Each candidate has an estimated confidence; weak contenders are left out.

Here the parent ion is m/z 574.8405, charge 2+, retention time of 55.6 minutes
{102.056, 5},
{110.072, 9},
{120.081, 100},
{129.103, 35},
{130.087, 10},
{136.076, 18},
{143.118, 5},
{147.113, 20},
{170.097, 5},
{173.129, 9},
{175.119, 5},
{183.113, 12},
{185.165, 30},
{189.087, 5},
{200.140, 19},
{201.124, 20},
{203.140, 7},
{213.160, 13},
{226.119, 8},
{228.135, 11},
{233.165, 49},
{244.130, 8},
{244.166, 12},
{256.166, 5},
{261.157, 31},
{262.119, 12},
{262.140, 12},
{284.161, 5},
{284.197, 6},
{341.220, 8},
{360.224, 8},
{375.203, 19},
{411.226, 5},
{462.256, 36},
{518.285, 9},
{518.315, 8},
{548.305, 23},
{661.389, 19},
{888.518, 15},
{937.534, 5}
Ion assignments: 147.11 = y1+ | 360.22 = y3+ | 548.31 = y5+ | 661.39 = y6+ | 261.16 = b2+ | 375.20 = b3+ | 888.52 = b8+ | 129.10 = y1-H2O+ | 130.09 = y1-NH3+ | 244.13 = y2-NH3+ | 233.17 = a2+ | 173.13 = int. IS-CO | 183.11 = int. IS-H2O | 189.09 = int. ST | 200.14 = int. NI-CO | 201.12 = int. IS | 228.14 = int. NI | 262.12 = int. FN | 341.22 = int. NII | 120.08 = imm. F
Best candidate: LFNIISTVNK, probability 99%
Mods: none; Chemical formula: C53H89N13O15; Theoretical neutral mass: 1147.6601 Da; Precursor mass error: +5.5 ppm; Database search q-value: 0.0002; From protein: Beta-hexosaminidase (HEXB, F6VE62); Taxon: Equus caballus; Measured neutral mass: 1147.666 Da; Order not shown by the fragments: L1-F2, S6-T7

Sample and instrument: The sample was prepared from Equus caballus. Synovial fluid from horses with varying osteoarthritis severity was analysed by label-free proteomics, both native and after ProteoMiner depletion. The study aims to find protein markers that stratify osteoarthritis severity. The enzyme used for digestion was trypsin. The instrument used was Q Exactive.